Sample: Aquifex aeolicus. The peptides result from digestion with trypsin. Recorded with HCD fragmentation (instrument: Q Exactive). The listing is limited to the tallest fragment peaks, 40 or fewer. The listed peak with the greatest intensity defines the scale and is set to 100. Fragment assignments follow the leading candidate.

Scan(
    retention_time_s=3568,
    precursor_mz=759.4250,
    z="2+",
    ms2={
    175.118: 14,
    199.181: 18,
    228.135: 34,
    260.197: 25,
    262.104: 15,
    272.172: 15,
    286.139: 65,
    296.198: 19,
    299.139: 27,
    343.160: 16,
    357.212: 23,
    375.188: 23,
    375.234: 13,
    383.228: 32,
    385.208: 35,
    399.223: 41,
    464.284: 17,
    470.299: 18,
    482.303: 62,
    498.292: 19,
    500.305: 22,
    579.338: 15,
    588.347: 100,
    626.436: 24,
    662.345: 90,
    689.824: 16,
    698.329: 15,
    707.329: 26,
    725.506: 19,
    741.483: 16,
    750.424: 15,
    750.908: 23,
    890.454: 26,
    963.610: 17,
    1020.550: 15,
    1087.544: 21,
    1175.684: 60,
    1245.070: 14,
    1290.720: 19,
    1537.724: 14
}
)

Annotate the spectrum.
m/z 175.118: y1
m/z 272.172: y2
m/z 626.436: y5
m/z 725.506: y6
m/z 963.610: y8
m/z 482.303: y8++
m/z 1175.684: y10
m/z 588.347: y10++
m/z 1290.720: y11
m/z 228.135: b2
m/z 343.160: b3
m/z 579.338: y10-H2O++
m/z 750.424: p-H2O++
m/z 750.908: p-NH3++

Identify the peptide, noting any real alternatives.
1. NLDPDTHVIIKPR | 0.99

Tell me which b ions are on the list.
b2 and b3.

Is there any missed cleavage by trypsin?
No site was missed.

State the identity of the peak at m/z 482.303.
Ion y8++ is the peak at m/z 482.303: the last 8 residues (THVIIKPR), charge 2+.

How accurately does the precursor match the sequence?
The calculated m/z comes out at 759.4254, for an error of -0.5 ppm.